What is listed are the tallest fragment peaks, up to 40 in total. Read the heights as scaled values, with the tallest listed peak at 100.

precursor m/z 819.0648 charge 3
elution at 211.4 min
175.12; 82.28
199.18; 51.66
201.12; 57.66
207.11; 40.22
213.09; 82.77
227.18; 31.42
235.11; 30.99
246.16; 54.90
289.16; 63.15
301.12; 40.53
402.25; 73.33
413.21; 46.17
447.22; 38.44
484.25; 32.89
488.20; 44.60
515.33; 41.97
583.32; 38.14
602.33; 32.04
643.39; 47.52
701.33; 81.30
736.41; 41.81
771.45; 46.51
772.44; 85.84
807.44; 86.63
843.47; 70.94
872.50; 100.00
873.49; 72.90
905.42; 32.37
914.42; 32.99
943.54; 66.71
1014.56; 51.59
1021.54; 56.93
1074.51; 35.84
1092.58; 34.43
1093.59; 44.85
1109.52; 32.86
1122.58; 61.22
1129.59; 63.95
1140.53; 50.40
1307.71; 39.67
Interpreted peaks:
* 175.12 = y1 +R
* 246.16 = y2 +A
* 736.41 = y6
* 807.44 = y7 +A
* 1021.54 = y9 +DV
* 1122.58 = y10 +T
* 413.21 = b3 +[Carbamidomethyl]-LNQ
* 484.25 = b4 +A
* 583.32 = b5 +V
* 914.42 = b8 +ESD
Interpretation: [Carbamidomethyl]-LNQAVESDFSNATDVADYLVAR
P(correct): 40%
Alternatives: none in contention
Precursor neutral mass: 2454.173 Da

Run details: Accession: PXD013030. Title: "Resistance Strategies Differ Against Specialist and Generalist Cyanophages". The sample: organism: Synechococcus; treatment: cyanophage infection. Digestion: trypsin. Mass spectrometer: Q Exactive. Fragmentation method: HCD.